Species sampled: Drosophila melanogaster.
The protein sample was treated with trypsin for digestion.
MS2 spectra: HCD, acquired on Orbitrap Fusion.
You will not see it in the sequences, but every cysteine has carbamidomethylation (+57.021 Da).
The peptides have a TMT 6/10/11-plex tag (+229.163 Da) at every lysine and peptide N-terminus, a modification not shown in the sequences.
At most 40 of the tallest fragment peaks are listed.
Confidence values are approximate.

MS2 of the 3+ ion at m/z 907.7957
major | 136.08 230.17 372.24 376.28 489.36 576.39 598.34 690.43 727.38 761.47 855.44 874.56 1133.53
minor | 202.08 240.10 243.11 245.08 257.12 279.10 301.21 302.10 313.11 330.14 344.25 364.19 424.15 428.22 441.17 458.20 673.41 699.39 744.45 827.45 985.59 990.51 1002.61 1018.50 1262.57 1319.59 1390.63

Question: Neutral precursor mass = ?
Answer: A neutral mass of 2720.365 Da follows from (m/z − 1.00728) × 3.

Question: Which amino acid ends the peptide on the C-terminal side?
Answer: K, that is, lysine.

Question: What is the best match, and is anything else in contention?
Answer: {"AAPEEQYDEGASNQQIANSLK": "99%"}

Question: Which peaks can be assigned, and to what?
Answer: imm(Y) (136.08), internal SN (202.08), intact tag (230.17), internal NQ (243.11), internal DE (245.08), internal QQ (257.12), internal YD (279.10), b1 (301.21), internal DEG (302.10), internal SNQ (330.14), a2 (344.25), b2 (372.24), y1 (376.28), internal SNQQ (458.20), y2 (489.36), y3 (576.39), b4 (598.34), y4-NH3 (673.41), y4 (690.43), a5 (699.39), b5 (727.38), y5-NH3 (744.45), y5 (761.47), a6 (827.45), b6 (855.44), y6 (874.56), y7-NH3 (985.59), a7 (990.51), y7 (1002.61), b7 (1018.50), b8 (1133.53), b9 (1262.57), b10 (1319.59), b11 (1390.63)

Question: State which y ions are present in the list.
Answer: y1, y2, y3, y4, y5, y6 and y7.

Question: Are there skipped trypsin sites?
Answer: No.